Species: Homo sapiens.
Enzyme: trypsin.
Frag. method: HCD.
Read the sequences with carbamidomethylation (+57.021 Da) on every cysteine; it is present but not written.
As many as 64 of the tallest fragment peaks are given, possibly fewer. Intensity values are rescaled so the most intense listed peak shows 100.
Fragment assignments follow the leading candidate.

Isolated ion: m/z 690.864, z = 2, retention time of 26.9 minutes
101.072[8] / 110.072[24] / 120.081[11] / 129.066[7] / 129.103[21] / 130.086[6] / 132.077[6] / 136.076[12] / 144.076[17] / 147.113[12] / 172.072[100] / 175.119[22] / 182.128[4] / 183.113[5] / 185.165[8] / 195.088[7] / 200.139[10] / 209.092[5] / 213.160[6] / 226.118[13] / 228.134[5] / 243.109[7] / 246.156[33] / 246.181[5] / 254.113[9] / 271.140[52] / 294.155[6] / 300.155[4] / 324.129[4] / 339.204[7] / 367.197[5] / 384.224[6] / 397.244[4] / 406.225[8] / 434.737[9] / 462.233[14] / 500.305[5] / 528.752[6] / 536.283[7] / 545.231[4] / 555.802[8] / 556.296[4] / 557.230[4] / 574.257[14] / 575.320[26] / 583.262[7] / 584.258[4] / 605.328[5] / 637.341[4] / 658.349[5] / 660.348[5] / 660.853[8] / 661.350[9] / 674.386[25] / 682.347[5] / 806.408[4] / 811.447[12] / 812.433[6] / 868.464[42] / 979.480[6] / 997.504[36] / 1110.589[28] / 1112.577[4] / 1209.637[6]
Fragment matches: 175.119: y(1) +R, 246.156: y(2) +A, 462.233: y(4) +SE, 575.320: y(5) +L, 674.386: y(6) +V, 811.447: y(7) +H, 406.225: y(7)²⁺, 868.464: y(8) +G, 434.737: y(8)²⁺, 997.504: y(9) +E, 1110.589: y(10) +L, 555.802: y(10)²⁺, 605.328: y(11)²⁺ +V, 172.072: b(1) +[Carbamyl]-Q, 271.140: b(2) +V, 384.224: b(3) +L, 806.408: b(7), 979.480: y(9)-H2O, 254.113: b(2)-NH3, 367.197: b(3)-NH3, 144.076: a(1), 682.347: parent-NH3²⁺, 185.165: internal VL-CO, 195.088: internal GH, 213.160: internal VL, 294.155: internal GHV, 300.155: internal LEG, 324.129: internal EGH, 101.072: Q immonium, 110.072: H immonium
Likeliest peptide: [Carbamyl]-QVLEGHVLSEAR (prob. 99%)
Modifications: carbamylation on the N-terminus | Chemical formula: C58H97N19O20 | Explained intensity: 69% | Bond coverage: 10 of 11 | Protein match: Cytochrome P450 1B1 (CYP1B1, Q16678) | Location: 164-175 | Taxon: Homo sapiens | Order taken from the database: S9-E10